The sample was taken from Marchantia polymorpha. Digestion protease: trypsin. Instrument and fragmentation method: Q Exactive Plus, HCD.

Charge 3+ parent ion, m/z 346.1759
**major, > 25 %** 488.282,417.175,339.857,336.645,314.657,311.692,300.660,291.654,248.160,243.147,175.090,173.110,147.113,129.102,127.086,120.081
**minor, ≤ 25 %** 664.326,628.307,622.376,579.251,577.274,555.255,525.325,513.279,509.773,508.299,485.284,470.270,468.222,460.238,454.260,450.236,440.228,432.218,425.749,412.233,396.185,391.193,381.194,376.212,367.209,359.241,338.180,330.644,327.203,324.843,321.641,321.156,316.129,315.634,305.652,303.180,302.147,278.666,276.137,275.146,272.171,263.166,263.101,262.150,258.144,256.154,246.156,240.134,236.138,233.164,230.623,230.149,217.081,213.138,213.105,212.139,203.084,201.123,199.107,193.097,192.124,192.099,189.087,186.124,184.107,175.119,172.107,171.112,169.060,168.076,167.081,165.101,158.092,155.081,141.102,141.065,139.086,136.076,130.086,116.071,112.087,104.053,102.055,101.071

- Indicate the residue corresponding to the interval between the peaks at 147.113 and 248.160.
  Taking the difference yields 101.047, in agreement with threonine (T), residue mass 101.048.

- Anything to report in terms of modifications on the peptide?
  The answer is yes: oxidation on M1.

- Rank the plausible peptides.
  M[Oxidation]KPGFDPTK [99%]

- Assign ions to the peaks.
  147.113	y1
248.160	y2
173.110	y3++
460.238	y4
230.623	y4++
664.326	y6
381.194	y7++
276.137	b2
577.274	b5
129.102	y1-H2O
130.086	y1-NH3
230.149	y2-H2O
116.071	y2-NH3++
327.203	y3-H2O
212.139	b2-CH4SO
513.279	b5-CH4SO
628.307	b6-CH4SO
324.843	precursor-CH4SO+++
302.147	int(PGF)
417.175	int(PGFD)
104.053	immonium M
120.081	immonium F

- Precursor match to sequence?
  Theory gives m/z 346.1759; the error is then 0.0 ppm.

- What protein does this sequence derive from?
  NAD(P)-binding domain-containing protein (AXG93_3437s1150, A0A176W1I1), residues 180 to 188.

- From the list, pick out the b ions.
  b2 and b5.

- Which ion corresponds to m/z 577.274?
  The annotation at m/z 577.274 is b5, which stands for the first 5 residues (MKPGF), charge 1+.